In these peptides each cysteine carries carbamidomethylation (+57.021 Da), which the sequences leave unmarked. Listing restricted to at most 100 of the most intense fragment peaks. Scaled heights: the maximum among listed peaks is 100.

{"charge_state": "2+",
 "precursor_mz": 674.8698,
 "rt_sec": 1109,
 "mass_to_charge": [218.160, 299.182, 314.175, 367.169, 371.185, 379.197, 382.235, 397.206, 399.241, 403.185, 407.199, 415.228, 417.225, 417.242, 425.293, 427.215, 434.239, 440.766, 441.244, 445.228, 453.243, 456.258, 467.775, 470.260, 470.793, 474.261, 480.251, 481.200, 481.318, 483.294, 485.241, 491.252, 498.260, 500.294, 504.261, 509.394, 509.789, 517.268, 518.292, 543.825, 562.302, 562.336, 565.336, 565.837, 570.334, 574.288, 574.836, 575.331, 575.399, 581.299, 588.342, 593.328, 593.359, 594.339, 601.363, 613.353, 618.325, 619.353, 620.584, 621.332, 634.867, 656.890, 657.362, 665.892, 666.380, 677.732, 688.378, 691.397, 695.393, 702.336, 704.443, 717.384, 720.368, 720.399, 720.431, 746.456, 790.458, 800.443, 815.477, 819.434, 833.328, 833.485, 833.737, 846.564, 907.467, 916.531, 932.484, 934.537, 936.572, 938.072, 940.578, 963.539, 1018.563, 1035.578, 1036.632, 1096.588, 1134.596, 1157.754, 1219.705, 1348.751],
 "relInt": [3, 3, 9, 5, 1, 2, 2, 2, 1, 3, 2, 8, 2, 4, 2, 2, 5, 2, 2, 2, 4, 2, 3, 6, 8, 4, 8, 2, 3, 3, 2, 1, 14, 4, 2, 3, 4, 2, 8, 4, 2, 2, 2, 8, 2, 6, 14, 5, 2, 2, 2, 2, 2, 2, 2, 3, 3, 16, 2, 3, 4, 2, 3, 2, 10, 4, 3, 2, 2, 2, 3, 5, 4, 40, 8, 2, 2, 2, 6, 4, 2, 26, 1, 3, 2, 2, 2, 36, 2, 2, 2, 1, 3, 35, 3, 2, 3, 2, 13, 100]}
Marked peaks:
mz,ion
562.336,y5
619.353,y6 +G
720.399,y7 +T
833.485,y8 +I
417.242,y8^2+
934.537,y9 +T
467.775,y9^2+
1035.578,y10 +T
518.292,y10^2+
574.836,y11^2+ +I
1219.705,y12 +A
314.175,b3 +EAI
415.228,b4 +T
815.477,y8-18
916.531,y9-18
1018.563,y10-17
509.789,y10-17^2+
565.837,y11-18^2+
397.206,b4-18
498.260,b5-18
1348.751,prec
Proposed sequence: EAITTITGKSEAK 99%
Modified residues: none
Elemental formula: C57H101N15O22
Calculated monoisotopic mass: 1347.7246 Da
Share of listed intensity explained: 61%
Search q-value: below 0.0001
Taxon: Arabidopsis thaliana
Precursor neutral mass: 1347.725 Da
Order not shown by the fragments: K9-K13

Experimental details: Origin (species): Arabidopsis thaliana. Recorded for this sample: material: seedlings; time: 10 days; extract: anti-GFP immunoprecipitation. The proteins were cleaved with trypsin. Acquisition details: instrument timsTOF Pro, fragmentation CID.